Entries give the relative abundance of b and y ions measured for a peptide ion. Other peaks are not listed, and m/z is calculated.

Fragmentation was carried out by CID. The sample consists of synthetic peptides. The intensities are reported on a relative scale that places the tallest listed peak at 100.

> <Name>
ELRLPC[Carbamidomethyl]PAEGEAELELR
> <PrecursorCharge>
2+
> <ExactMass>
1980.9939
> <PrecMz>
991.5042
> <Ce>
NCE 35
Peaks
(288.2030,5.4) = y2
(399.2350,3.3) = b3
(512.3191,3.3) = b4
(530.3297,7.6) = y4
(609.3719,1.1) = b5
(659.3723,1.1) = y5
(662.3217,2.2) = b12^2
(687.3219,1.1) = y12^2
(726.8430,2.2) = b13^2
(730.4094,10.9) = y6
(735.8483,2.2) = y13^2
(769.4025,4.3) = b6
(792.3903,3.3) = y14^2
(847.9064,2.2) = b15^2
(859.4520,2.2) = y7
(866.4553,2.2) = b7
(870.4409,4.3) = y15^2
(904.4484,2.2) = b16^2
(916.4734,22.8) = y8
(926.9829,100.0) = y16^2
(937.4924,8.7) = b8
(1045.5160,2.2) = y9
(1066.5350,14.1) = b9
(1123.5564,2.2) = b10
(1213.6060,9.8) = y11
(1252.5990,8.7) = b11
(1323.6361,2.2) = b12
(1373.6366,1.1) = y12
(1452.6787,9.8) = b13
(1470.6893,13.0) = y13
(1565.7628,3.3) = b14
(1583.7734,5.4) = y14
(1694.8054,10.9) = b15
(1807.8895,3.3) = b16

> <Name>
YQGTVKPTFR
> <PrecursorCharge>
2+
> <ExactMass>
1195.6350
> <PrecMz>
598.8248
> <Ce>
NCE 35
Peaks
(175.1190,3.6) = y1
(292.1292,21.8) = b2
(322.1874,1.8) = y2
(349.1506,5.5) = b3
(423.2350,3.6) = y3
(424.7531,3.6) = y7^2
(450.1983,3.6) = b4
(453.2638,41.8) = y8^2
(511.7689,1.8) = b9^2
(517.2931,20.0) = y9^2
(520.2878,70.9) = y4
(549.2667,9.1) = b5
(648.3828,47.3) = y5
(677.3617,3.6) = b6
(747.4512,25.5) = y6
(848.4988,10.9) = y7
(905.5203,100.0) = y8
(1022.5306,7.3) = b9
(1033.5789,1.8) = y9

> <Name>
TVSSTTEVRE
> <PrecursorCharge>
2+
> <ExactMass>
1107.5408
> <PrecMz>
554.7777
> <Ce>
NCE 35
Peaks
(201.1234,24.0) = b2
(288.1554,6.0) = b3
(304.1616,14.0) = y2
(375.1874,1.0) = b4
(403.2299,11.0) = y3
(454.7196,10.0) = y8^2
(476.2351,4.0) = b5
(481.2511,15.0) = b9^2
(532.2725,13.0) = y4
(577.2828,2.0) = b6
(633.3203,18.0) = y5
(706.3254,3.0) = b7
(734.3679,9.0) = y6
(805.3938,4.0) = b8
(821.4000,10.0) = y7
(908.4319,100.0) = y8
(961.4949,5.0) = b9

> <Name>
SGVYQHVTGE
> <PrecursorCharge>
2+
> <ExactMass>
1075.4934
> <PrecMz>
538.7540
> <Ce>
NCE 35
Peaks
(205.0819,26.0) = y2
(244.1292,27.0) = b3
(306.1296,17.0) = y3
(335.6614,3.0) = y6^2
(336.6586,1.0) = b6^2
(386.1928,1.0) = b7^2
(405.1980,8.0) = y4
(407.1925,12.0) = b4
(417.1931,16.0) = y7^2
(436.7167,13.0) = b8^2
(465.2274,21.0) = b9^2
(466.7273,31.0) = y8^2
(495.2380,11.0) = y9^2
(542.2569,1.0) = y5
(670.3155,22.0) = y6
(672.3100,11.0) = b6
(771.3784,45.0) = b7
(833.3788,100.0) = y7
(872.4261,72.0) = b8
(929.4476,17.0) = b9
(932.4472,6.0) = y8
(989.4687,1.0) = y9